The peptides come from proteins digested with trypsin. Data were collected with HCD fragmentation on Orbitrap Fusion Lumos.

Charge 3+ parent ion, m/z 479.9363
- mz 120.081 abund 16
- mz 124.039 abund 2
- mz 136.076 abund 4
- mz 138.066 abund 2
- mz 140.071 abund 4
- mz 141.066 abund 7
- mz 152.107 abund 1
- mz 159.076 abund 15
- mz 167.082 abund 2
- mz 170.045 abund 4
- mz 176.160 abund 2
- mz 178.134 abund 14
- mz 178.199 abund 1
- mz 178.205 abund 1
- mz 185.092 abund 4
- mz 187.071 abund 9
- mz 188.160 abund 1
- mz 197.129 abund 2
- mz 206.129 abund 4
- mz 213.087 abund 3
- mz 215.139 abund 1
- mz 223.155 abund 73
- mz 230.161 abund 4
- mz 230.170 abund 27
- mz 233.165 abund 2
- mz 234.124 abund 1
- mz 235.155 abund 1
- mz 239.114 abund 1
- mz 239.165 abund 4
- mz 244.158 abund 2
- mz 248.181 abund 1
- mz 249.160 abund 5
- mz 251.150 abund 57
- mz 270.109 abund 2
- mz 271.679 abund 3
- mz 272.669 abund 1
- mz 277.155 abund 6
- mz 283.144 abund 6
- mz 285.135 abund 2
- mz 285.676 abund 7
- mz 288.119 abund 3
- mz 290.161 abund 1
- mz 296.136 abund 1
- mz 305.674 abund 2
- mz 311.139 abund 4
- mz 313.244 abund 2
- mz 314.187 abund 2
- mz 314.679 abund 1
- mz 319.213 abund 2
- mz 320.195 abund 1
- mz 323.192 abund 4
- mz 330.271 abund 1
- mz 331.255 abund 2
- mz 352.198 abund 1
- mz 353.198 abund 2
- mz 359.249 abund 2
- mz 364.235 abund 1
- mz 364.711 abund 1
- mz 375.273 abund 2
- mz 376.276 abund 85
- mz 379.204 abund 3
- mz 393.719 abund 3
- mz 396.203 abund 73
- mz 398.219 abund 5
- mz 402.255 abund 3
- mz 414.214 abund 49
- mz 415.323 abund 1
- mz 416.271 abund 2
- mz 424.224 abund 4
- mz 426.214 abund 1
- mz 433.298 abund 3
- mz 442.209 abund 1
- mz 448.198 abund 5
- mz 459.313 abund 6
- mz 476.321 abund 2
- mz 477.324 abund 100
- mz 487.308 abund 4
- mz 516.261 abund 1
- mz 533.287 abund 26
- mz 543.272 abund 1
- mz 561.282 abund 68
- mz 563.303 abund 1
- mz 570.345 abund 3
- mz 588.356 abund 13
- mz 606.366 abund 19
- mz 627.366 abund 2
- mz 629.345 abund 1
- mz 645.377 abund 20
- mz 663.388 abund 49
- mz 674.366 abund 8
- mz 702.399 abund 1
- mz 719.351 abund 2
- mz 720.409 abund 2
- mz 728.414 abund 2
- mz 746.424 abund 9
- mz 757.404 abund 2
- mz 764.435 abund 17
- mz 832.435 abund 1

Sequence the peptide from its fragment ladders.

Charge 3+ and m/z 479.9363 put the neutral mass of the precursor at 1436.787 Da.

y series, C-terminal residue first, counted from water plus a proton (19.018):
y1 376.276: +357.258 = K(+229.16)
y2 477.324: +101.048 = T
y3 606.366: +129.042 = E
y4 663.388: +57.022 = G
y5 764.435: +101.047 = T
Mass difference, last y ion to MH+: 673.36 = an unassigned stretch

The b ladder begins at 1.007 (a proton) and is read from the N-terminus:
b2 251.150: +250.143 = a gap that may be H + L/I (this step gives no order)
b3 414.214: +163.064 = Y
b4 561.282: +147.068 = F
b5 674.366: +113.084 = L/I
b7 832.435: +158.069 = a gap that may be A + S, or G + T (this step gives no order)
What is left from the last b ion to MH+ less water: 587.35 = an unassigned stretch

Sequence with mass gaps: {250.143}YFLTGETK[+229.1629]. L is written for L/I.

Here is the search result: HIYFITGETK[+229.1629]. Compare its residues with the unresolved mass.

250.143: HI, 250.143 by calculation
Whole peptide: calculated 1436.787 Da, measured 1436.787.

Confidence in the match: 99%
Annotation: {"y1": 376.276, "y2": 477.324, "y2^2": 239.165, "y3": 606.366, "y4": 663.388, "y5": 764.435, "b2": 251.150, "b3": 414.214, "b4": 561.282, "b5": 674.366, "b7": 832.435, "y1-NH3": 359.249, "y2-H2O": 459.313, "y2-H2O^2": 230.161, "y3-H2O": 588.356, "y4-H2O": 645.377, "y4-H2O^2": 323.192, "y5-H2O": 746.424, "b3-H2O": 396.203, "b4-H2O": 543.272, "b6-H2O": 757.404, "b6-H2O^2": 379.204, "a2": 223.155, "a4": 533.287, "int. TG-H2O": 141.066, "int. TG": 159.076, "int. GE": 187.071, "int. IT-H2O": 197.129, "int. IT": 215.139, "int. IY-CO": 249.160, "int. TGE-H2O": 270.109, "int. IY": 277.155, "int. YF-CO": 283.144, "int. TGE": 288.119, "int. YF": 311.139, "int. IYF": 424.224, "immonium F": 120.081, "immonium Y": 136.076, "whole tag": 230.170}